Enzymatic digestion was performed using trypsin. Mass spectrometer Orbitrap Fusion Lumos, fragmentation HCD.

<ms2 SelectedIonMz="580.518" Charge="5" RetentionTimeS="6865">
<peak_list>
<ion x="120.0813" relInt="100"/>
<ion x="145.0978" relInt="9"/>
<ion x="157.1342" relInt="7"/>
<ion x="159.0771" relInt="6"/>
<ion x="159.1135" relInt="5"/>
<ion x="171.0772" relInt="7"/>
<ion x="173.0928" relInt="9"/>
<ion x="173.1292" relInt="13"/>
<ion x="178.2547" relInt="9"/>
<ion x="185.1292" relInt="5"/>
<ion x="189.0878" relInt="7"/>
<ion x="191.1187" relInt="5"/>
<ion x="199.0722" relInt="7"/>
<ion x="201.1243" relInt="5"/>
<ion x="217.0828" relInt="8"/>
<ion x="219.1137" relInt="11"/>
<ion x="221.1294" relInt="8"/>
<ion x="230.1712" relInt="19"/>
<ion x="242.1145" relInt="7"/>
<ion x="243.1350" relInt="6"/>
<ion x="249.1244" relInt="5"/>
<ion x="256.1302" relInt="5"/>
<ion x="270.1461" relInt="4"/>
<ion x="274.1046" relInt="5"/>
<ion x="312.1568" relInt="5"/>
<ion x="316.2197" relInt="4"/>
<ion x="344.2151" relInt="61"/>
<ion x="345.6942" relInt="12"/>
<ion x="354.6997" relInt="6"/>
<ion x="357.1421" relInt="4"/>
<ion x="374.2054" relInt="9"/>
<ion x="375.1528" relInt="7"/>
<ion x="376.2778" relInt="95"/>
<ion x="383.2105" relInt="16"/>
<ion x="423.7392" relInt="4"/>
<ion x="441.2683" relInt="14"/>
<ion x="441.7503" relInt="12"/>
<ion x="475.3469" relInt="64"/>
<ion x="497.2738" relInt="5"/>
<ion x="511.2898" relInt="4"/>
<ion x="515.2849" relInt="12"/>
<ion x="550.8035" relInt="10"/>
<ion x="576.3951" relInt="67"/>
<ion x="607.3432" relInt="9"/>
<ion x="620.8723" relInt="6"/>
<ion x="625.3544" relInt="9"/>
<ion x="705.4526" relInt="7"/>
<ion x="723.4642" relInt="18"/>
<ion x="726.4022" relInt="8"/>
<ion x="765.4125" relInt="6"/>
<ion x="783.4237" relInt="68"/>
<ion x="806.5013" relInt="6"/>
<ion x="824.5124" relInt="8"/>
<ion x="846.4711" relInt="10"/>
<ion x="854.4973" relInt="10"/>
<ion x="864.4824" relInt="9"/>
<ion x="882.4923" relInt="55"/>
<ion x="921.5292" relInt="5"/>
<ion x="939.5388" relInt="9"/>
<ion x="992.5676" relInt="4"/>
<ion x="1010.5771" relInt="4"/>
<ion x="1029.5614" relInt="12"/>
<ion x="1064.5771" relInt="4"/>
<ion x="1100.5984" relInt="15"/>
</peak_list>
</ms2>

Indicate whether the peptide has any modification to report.
Yes, this peptide has a TMT 6/10/11-plex tag on the N-terminus and a TMT 6/10/11-plex tag on K24.

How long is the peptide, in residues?
Residue count: 24.

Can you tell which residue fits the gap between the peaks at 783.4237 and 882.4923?
The gap is 99.0686, which matches valine (V), residue mass 99.0684.

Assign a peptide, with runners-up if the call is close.
[+229.1629]-NPPSTGVFALESVTATSADTFTVK[+229.1629] [99%]

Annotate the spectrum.
120.0813 imm F
376.2778 y1
783.4237 b6
576.3951 y3
475.3469 y2
344.2151 b1
882.4923 b7
230.1712 intact tag
723.4642 y4
1100.5984 b9
441.2683 b2
173.1292 int VT-CO
1029.5614 b8
219.1137 int FA
854.4973 a7
607.3432 b4-H2O
625.3544 b4
939.5388 y6
145.0978 int TA-CO
173.0928 int TA
864.4824 b7-H2O
726.4022 b5
217.0828 int ES
221.1294 int TF-CO
824.5124 y5
171.0772 int ST-H2O
705.4526 y4-H2O
375.1528 int TSAD
199.0722 int ES-H2O
189.0878 int ST
157.1342 int AL-CO
806.5013 y5-H2O
243.1350 int LE
159.0771 int TG
765.4125 b6-H2O
191.1187 int FA-CO
201.1243 int VT
185.1292 int AL
274.1046 int SAD
249.1244 int TF
921.5292 y6-H2O
497.2738 y7-NH3++
1010.5771 y7
316.2197 a1
992.5676 y7-H2O